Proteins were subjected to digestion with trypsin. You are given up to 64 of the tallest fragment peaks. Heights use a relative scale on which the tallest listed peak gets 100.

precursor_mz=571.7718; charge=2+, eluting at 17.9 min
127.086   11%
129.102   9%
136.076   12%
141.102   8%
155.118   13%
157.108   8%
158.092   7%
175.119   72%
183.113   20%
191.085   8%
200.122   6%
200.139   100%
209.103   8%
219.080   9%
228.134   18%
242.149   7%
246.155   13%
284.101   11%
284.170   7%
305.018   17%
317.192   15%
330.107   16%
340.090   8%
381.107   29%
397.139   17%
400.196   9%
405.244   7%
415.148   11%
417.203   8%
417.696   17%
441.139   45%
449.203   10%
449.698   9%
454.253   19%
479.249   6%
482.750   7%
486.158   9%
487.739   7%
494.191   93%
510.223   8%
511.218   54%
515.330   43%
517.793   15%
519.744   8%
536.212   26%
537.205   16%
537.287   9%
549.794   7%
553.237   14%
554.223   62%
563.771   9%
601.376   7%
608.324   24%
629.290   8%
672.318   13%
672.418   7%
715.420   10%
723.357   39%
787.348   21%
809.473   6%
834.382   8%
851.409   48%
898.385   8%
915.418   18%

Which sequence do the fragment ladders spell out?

With m/z 571.7718 and charge 2+, the precursor has a neutral mass of 1141.529 Da.

y ions, from the C-terminus, starting at water plus a proton (19.018):
y1 175.119: +156.101 = R
y2 246.155: +71.036 = A
y3 317.192: +71.037 = A
y4 454.253: +137.061 = H
y6 672.318: +218.065 = a gap consistent with A + M(+15.99), or M + S
y7 787.348: +115.030 = D
y8 915.418: +128.070 = Q
Interval from the last y ion to the full peptide (MH+): 227.12 = a gap consistent with A + R, or L/I + N, or Q + V

What the steps support is <227.12>QD<218.065>HAAR; they leave the rest open.

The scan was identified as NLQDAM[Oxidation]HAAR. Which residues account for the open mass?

227.12 = NL (calculated 227.127)
218.065 = AM[Oxidation] (calculated 218.073)
Calculated mass 1141.530 Da; observed 1141.529 Da.

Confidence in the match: almost certain, 99%
Peak labels:
157.108: y1-18
158.092: y1-17
175.119: y1
200.139: a2
228.134: b2
246.155: y2
317.192: y3
449.203: b8(2+)
449.698: y8-17(2+)
454.253: y4
537.287: y5-64
608.324: y6-64
672.318: y6
723.357: y7-64
787.348: y7
851.409: y8-64
898.385: y8-17
915.418: y8